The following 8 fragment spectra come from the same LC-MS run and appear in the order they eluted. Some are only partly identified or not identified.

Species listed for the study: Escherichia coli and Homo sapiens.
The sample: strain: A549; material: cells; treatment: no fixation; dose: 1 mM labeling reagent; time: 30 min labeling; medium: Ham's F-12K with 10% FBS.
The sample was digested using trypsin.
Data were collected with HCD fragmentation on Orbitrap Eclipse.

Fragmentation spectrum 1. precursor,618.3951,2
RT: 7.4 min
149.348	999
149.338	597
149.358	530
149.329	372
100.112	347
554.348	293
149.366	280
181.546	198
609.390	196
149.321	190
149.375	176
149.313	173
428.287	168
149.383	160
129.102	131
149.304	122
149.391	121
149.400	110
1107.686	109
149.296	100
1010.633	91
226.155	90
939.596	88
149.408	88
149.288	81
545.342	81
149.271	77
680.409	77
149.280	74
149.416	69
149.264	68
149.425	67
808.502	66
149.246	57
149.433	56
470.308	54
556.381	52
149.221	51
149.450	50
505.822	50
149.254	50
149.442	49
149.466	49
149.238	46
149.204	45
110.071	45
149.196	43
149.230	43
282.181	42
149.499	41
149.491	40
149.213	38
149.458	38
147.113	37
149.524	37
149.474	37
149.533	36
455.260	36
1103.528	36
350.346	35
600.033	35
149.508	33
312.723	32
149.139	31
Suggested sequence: KPAGAAK(prop)KPK(prop)K
Confidence: 0.85
Theoretical neutral mass: 1234.7761 Da; Precursor error: -0.4 ppm; Backbone bonds with an ion: 6 of 10; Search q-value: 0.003; Precursor neutral mass: 1234.776 Da
Annotation: y1-H2O at 129.102 | y1 at 147.113 | b2 at 226.155 | y3 at 428.287 | y9(2+) at 505.822 | b10(2+) at 545.342 | y10(2+) at 554.348 | y4 at 556.381 | p-H2O(2+) at 609.390 | b7 at 680.409 | b8 at 808.502 | y8 at 939.596 | y9 at 1010.633 | y10 at 1107.686

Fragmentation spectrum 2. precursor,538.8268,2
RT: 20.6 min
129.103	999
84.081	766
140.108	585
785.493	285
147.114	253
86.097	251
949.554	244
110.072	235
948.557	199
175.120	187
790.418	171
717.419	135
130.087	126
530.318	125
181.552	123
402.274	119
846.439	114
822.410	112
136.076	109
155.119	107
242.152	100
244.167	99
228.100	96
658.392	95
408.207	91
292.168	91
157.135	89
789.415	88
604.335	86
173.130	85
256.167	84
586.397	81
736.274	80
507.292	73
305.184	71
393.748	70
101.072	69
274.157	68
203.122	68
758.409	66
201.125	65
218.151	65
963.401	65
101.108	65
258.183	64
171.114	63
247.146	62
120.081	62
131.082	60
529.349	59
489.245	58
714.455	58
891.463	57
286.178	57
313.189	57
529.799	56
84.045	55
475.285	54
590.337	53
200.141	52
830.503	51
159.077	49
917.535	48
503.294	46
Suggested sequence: KYAQAIK(prop)AK
Confidence: 0.90
Theoretical neutral mass: 1075.6390 Da; Precursor error: +0.1 ppm; Backbone bonds with an ion: 8 of 8; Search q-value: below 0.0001; Precursor neutral mass: 1075.639 Da
Annotation: Imm-Q-NH3 at 84.045 | Imm-K-NH3 at 84.081 | Imm-L/I at 86.097 | Imm-Q at 101.072 | a1 at 101.108 | y1-H2O at 129.103 | y1-NH3 at 130.087 | Imm-Y at 136.076 | y1 at 147.114 | y2-H2O at 200.141 | y2-NH3 at 201.125 | y2 at 218.151 | y4(2+) at 258.183 | b2-H2O at 274.157 | b2 at 292.168 | int. QAI at 313.189 | y3 at 402.274 | p-NH3(2+) at 530.318 | y5 at 586.397 | y6 at 714.455 | y7 at 785.493 | y8 at 948.557

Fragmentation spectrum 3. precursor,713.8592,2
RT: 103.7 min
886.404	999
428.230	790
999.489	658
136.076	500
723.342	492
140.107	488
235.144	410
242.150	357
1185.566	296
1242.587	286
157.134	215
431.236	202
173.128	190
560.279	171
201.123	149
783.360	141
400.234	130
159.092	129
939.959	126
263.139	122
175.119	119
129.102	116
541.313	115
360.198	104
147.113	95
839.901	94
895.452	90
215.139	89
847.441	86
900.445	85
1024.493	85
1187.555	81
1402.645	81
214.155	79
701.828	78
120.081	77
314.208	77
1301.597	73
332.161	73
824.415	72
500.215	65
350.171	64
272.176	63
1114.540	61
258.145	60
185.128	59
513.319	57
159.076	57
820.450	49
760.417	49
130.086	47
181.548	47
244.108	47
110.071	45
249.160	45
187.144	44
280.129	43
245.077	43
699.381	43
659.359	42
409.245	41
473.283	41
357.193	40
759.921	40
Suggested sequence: K(prop)GWLYYEAGQR
Confidence: 0.90
Theoretical neutral mass: 1425.7041 Da; Precursor error: -0.2 ppm; Backbone bonds with an ion: 9 of 10; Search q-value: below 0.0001; Precursor neutral mass: 1425.704 Da
Annotation: Imm-Y at 136.076 | a1 at 157.134 | Imm-W at 159.092 | y1 at 175.119 | a2 at 214.155 | b2 at 242.150 | int. GW at 244.108 | int. GWL at 357.193 | y3 at 360.198 | a3 at 400.234 | b3 at 428.230 | y4 at 431.236 | a4 at 513.319 | b4 at 541.313 | y5 at 560.279 | y6 at 723.342 | y7 at 886.404 | y8 at 999.489 | y9 at 1185.566 | y10 at 1242.587

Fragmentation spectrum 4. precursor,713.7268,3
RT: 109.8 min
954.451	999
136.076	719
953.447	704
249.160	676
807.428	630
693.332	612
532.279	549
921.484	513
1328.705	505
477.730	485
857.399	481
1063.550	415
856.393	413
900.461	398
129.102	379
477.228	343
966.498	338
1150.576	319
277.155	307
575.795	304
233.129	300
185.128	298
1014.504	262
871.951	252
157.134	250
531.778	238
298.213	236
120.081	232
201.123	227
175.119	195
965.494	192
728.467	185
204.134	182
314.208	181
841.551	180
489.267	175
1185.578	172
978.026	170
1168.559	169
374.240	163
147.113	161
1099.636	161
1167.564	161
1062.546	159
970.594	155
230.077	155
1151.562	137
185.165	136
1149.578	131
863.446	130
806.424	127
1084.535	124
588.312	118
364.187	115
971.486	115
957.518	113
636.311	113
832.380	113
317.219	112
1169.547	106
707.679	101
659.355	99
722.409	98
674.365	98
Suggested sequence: ALIVEPSRELAEQTLN(deam)NIK
Confidence: 0.85
Theoretical neutral mass: 2138.1583 Da; Precursor error: +0.1 ppm; Backbone bonds with an ion: 7 of 18; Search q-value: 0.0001; Precursor neutral mass: 2138.159 Da
Annotation: y1-H2O at 129.102 | y1 at 147.113 | a2 at 157.134 | b2 at 185.128 | b3 at 298.213 | y3 at 374.240 | y4 at 489.267 | y14(2+) at 807.428 | y15(2+) at 871.951 | y16(2+) at 921.484 | y17(2+) at 978.026 | y9-NH3 at 1014.504

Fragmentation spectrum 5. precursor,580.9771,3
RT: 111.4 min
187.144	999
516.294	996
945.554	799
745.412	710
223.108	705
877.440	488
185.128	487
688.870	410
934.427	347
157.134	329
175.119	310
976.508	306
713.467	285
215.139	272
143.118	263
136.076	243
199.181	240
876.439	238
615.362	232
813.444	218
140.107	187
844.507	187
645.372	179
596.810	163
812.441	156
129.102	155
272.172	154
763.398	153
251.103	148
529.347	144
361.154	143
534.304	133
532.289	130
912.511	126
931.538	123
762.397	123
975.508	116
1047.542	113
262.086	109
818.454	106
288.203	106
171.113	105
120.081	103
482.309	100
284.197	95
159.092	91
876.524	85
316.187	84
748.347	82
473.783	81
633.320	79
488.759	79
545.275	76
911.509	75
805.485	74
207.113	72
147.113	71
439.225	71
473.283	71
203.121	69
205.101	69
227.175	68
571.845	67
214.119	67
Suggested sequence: SYLK(prop)EFRDYPPLR at M+1
Confidence: 0.90
Theoretical neutral mass: 1738.9043 Da; Backbone bonds with an ion: 8 of 12; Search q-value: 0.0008; Precursor neutral mass: 1739.909 Da (M+1 peak)
Annotation: Imm-F at 120.081 | Imm-Y at 136.076 | y1 at 175.119 | a2 at 223.108 | b2 at 251.103 | y2 at 288.203 | y4 at 482.309 | y8(2+) at 532.289 | y9(2+) at 596.810 | y5 at 645.372 | y10(2+) at 688.870 | y11(2+) at 745.412

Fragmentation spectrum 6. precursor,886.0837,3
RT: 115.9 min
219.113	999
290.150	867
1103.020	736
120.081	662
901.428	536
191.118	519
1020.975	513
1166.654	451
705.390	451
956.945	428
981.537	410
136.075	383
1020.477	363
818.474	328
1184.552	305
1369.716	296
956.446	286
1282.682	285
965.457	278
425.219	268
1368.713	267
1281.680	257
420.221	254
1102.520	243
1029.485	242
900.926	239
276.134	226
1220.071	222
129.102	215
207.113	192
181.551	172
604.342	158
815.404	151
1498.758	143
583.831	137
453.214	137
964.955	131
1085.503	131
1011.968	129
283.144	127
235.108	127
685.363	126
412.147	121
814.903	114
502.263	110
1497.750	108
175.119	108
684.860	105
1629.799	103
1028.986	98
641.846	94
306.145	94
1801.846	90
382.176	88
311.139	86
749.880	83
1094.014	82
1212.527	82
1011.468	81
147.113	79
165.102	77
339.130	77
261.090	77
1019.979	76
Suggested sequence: FAAYFQQGDMESNGK(cam)YITKSGTR
Confidence: 0.35
Runners-up: FAAYFQQGDMESNGKYITK(cam)SGTR, probability 0.35
Localization is not certain.
Precursor neutral mass: 2655.229 Da
Annotation (first sequence): Imm-F at 120.081 | Imm-Y at 136.075 | y1 at 175.119 | a2 at 191.118 | int. AY-CO at 207.113 | b2 at 219.113 | int. AY at 235.108 | int. ME at 261.090 | int. FQ at 276.134 | int. YF-CO at 283.144 | b3 at 290.150 | int. AAY at 306.145 | int. YF at 311.139 | int. AYF at 382.176 | y4 at 420.221 | a4 at 425.219 | b4 at 453.214 | y12(2+) at 684.860 | y12(2+) isotope at 685.363 | y14(2+) at 814.903 | y14(2+) isotope at 815.404 | y16(2+) at 900.926 | y17-NH3(2+) at 956.446 | y17-NH3(2+) isotope at 956.945 | y17(2+) at 964.955 | y17(2+) isotope at 965.457 | y18-H2O(2+) at 1019.979 | y18-NH3(2+) at 1020.477 | y18-NH3(2+) isotope at 1020.975 | y18(2+) at 1028.986 | y19-NH3(2+) at 1094.014 | y19(2+) at 1102.520 | y11 at 1281.680 | y11 isotope at 1282.682 | y12 at 1368.713 | y12 isotope at 1369.716 | y13 at 1497.750 | y13 isotope at 1498.758

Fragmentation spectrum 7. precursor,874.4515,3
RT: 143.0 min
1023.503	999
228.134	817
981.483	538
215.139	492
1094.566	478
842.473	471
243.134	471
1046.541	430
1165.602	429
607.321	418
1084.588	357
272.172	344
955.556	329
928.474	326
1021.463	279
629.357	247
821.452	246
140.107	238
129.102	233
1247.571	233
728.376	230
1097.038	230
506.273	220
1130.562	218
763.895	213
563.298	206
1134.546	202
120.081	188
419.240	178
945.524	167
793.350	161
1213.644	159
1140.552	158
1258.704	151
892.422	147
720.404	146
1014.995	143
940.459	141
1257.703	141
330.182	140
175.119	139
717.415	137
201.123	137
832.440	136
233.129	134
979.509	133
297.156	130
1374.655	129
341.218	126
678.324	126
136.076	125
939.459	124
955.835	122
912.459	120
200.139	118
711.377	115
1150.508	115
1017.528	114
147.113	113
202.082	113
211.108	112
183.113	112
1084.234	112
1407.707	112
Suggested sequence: RK(prop)EATSILEENQALC(cam)TITSFPR at M+1
Confidence: 0.90
Theoretical neutral mass: 2619.3327 Da; Backbone bonds with an ion: 14 of 21; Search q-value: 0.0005; Precursor neutral mass: 2620.333 Da (M+1 peak)
Annotation: Imm-F at 120.081 | y1 at 175.119 | y2 at 272.172 | y3 at 419.240 | y4 at 506.273 | y5 at 607.321 | b6-H2O at 711.377 | y6 at 720.404 | b12(2+) at 728.376 | b13(2+) at 763.895 | y7 at 821.452 | b7 at 842.473 | b8 at 955.556 | y8 at 981.483 | y9 at 1094.566 | y20(2+) at 1140.552 | y10 at 1165.602 | b10 at 1213.644 | y12 at 1407.707

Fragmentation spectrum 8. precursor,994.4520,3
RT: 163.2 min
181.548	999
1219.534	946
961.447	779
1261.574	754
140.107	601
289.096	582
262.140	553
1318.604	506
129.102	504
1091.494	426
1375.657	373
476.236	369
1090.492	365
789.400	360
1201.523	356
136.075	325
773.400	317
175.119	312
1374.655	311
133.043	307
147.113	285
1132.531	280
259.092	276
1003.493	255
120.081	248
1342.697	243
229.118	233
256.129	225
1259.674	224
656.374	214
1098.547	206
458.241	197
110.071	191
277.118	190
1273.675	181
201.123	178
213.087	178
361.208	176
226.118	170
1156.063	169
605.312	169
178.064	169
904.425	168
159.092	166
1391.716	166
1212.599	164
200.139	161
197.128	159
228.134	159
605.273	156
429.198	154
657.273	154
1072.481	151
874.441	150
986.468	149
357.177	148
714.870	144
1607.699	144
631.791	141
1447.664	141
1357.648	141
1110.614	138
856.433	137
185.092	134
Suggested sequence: FPVFNPATEEELC(cam)QVEEGDK(prop)EDVDK at M+1
Confidence: 0.90
Theoretical neutral mass: 2979.3332 Da; Backbone bonds with an ion: 18 of 24; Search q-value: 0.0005; Precursor neutral mass: 2980.334 Da (M+1 peak)
Annotation: Imm-F at 120.081 | y1-H2O at 129.102 | Imm-C(cam) at 133.043 | y1 at 147.113 | int. PV at 197.128 | int. QV-CO at 200.139 | int. VE-CO at 201.123 | int. QV at 228.134 | int. VE at 229.118 | int. EE at 259.092 | y2 at 262.140 | int. C(cam)Q at 289.096 | int. QVE at 357.177 | y3 at 361.208 | int. DK(prop)E at 429.198 | int. PVFN at 458.241 | y4 at 476.236 | y5 at 605.273 | b5 at 605.312 | int. PATEEE at 657.273 | b7 at 773.400 | y6 at 789.400 | b8-H2O at 856.433 | b8 at 874.441 | y7 at 904.425 | y8 at 961.447 | b9-NH3 at 986.468 | b9 at 1003.493 | y9-H2O at 1072.481 | y9 at 1090.492 | y9 isotope at 1091.494 | b10 at 1132.531 | y10-H2O at 1201.523 | y10 at 1219.534 | b11 at 1261.574 | y11 at 1318.604 | b12 at 1374.655 | b12 isotope at 1375.657